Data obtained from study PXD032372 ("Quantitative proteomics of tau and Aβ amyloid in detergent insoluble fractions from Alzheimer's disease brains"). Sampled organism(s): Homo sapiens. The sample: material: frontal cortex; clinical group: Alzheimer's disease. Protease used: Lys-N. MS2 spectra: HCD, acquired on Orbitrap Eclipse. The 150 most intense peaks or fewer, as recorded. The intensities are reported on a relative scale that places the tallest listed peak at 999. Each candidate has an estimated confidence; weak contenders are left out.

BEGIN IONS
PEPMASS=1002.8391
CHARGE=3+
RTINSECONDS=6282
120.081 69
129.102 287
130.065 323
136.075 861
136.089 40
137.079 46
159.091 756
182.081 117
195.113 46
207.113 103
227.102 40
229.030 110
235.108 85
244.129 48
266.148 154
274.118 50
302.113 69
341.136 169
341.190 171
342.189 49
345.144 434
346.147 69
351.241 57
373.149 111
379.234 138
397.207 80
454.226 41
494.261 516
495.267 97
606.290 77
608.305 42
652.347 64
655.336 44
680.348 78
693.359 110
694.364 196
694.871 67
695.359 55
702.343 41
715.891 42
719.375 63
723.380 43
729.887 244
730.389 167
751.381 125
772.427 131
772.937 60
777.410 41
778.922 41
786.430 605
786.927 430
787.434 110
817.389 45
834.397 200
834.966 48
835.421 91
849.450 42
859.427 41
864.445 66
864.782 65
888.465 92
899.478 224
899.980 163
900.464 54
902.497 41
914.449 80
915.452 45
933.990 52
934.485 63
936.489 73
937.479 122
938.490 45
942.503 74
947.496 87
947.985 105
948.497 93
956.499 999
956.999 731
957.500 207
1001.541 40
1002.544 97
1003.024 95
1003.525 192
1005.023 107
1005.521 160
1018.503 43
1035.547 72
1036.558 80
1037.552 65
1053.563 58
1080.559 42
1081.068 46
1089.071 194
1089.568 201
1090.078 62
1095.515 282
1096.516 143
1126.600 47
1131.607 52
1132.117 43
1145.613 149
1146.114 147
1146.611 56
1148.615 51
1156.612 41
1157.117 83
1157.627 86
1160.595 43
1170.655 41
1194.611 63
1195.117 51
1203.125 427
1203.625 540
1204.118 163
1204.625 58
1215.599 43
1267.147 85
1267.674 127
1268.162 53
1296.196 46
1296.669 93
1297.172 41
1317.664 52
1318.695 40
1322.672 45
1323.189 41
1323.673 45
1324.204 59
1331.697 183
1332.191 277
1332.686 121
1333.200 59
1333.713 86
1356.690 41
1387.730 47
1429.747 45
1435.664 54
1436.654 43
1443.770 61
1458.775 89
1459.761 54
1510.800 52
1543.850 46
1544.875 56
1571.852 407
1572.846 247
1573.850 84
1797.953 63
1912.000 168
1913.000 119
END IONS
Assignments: 182.081 -> y1 +Y, 345.144 -> y2 +Y, 1095.515 -> y9, 1435.664 -> y12 +PEN, 859.427 -> b7, 1387.730 -> b12, 694.364 -> b12²⁺, 1458.775 -> b13 +A, 729.887 -> b13²⁺, 1571.852 -> b14 +L, 786.430 -> b14²⁺, 1797.953 -> b16 +PE, 899.478 -> b16²⁺, 1912.000 -> b17 +N, 956.499 -> b17²⁺, 1005.023 -> b18²⁺ +P, 1089.071 -> b20²⁺ +PA, 1145.613 -> b21²⁺ +I, 1203.125 -> b22²⁺ +D, 947.496 -> b17-H2O²⁺, 947.985 -> b17-NH3²⁺, 1080.559 -> b20-NH3²⁺, 1194.611 -> b22-NH3²⁺, 1322.672 -> b24-H2O²⁺, 1543.850 -> a14, 195.113 -> int. PP, 207.113 -> int. AY-CO, 227.102 -> int. PE, 235.108 -> int. AY, 266.148 -> int. PPA, 274.118 -> int. SW, 302.113 -> int. DW, 373.149 -> int. DWA, 379.234 -> int. PPAI, 397.207 -> int. PAID, 494.261 -> int. PPAID, 606.290 -> int. PENPPA, 136.075 -> Y immonium, 159.091 -> W immonium, 137.079 -> Y immonium+i, 346.147 -> y2+i, 495.267 -> int. PPAID+i, 694.871 -> b12²⁺+i, 730.389 -> b13²⁺+i, 786.927 -> b14²⁺+i, 787.434 -> b14²⁺+2i, 899.980 -> b16²⁺+i, 956.999 -> b17²⁺+i, 1005.521 -> b18²⁺+i, 1081.068 -> b20-NH3²⁺+i, 1089.568 -> b20²⁺+i, 1090.078 -> b20²⁺+2i, 1096.516 -> y9+i, 1146.114 -> b21²⁺+i, 1146.611 -> b21²⁺+2i, 1195.117 -> b22-NH3²⁺+i, 1203.625 -> b22²⁺+i, 1204.118 -> b22²⁺+2i, 1204.625 -> b22²⁺+3i, 1572.846 -> b14+i, 1573.850 -> b14+2i, 1913.000 -> b17+i
Likeliest peptide: KSWNETLTSRLAALPENPPAIDWAYY
Assignment confidence: secure
Mods: none
Precursor mass error: +1.0 ppm
Explained intensity: 64%
Protein: ATP synthase peripheral stalk subunit d, mitochondrial (ATP5PD, O75947)
Position in protein: 32-57
Residues whose order the peaks leave open: K1-L7, T8-A12, P15-E16, P19-A20, W23-A24
Probably mixed in: KTPESFLGPNAALVDLDSLVSRPGPTPPGA (3+, m/z 1001.87): 244.129 -> y3, 693.359 -> y8, 936.489 -> y10, 957.500 -> b9